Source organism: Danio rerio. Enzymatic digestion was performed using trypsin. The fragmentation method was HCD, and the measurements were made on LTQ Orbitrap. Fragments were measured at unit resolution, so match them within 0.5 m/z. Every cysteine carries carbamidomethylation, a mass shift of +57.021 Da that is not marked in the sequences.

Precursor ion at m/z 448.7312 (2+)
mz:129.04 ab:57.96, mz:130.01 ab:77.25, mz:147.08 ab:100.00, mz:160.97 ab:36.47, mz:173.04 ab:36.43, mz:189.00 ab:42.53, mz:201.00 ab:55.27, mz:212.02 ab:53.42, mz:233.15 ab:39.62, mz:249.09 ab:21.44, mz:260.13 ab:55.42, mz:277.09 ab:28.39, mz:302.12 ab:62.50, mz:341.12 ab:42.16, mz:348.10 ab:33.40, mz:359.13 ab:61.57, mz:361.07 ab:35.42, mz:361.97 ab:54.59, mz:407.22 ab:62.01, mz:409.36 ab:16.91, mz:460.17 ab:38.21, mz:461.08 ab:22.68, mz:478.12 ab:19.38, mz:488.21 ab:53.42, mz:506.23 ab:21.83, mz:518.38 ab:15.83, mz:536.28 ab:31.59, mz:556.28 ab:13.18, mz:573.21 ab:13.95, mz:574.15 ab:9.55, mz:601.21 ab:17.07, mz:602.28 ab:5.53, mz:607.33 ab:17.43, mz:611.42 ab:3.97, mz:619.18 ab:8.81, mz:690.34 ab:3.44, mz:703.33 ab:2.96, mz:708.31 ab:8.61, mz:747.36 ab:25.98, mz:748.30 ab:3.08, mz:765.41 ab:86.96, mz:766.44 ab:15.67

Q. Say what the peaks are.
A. 129.04 [y1-H2O], 147.08 [y1], 160.97 [a2], 189.00 [b2], 260.13 [y2], 361.07 [b4], 407.22 [y3], 536.28 [y4], 607.33 [y5], 619.18 [b6-H2O], 690.34 [y6-H2O], 708.31 [y6], 747.36 [y7-H2O], 765.41 [y7], 766.44 [y7 isotope]

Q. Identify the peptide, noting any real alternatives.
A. MGTAEFIK
Reliability: almost certain, 99%
Next best: -

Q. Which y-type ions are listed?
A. y1, y2, y3, y4, y5, y6 and y7.

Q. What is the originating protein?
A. Milk fat globule EGF and factor V/VIII domain-containing b (mfge8b, A0A2R8QFX4), residues 232 to 239; it is shared, with other genes numbering 1.

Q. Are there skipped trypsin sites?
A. No.

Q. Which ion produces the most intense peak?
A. m/z 147.08 is assigned as y1, that is, the last residue (K), charge 1+.